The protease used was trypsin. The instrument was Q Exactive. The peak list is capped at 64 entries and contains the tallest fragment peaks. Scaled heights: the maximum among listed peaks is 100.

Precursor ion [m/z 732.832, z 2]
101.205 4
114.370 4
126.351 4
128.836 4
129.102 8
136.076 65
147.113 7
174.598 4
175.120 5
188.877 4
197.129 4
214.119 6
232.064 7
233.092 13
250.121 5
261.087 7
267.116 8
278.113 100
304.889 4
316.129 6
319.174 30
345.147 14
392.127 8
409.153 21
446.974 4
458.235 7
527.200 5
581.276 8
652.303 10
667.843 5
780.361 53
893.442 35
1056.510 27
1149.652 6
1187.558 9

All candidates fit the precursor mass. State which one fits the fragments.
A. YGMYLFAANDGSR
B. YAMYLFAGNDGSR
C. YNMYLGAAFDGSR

Choice C (YNMYLGAAFDGSR).

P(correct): 99%
Identified fragments:
175.12,y1+
319.17,y3+
581.28,y5+
652.30,y6+
780.36,y8+
893.44,y9+
1056.51,y10+
1187.56,y11+
278.11,b2+
409.15,b3+
261.09,b2-NH3+
392.13,b3-NH3+
250.12,a2+
136.08,immonium Y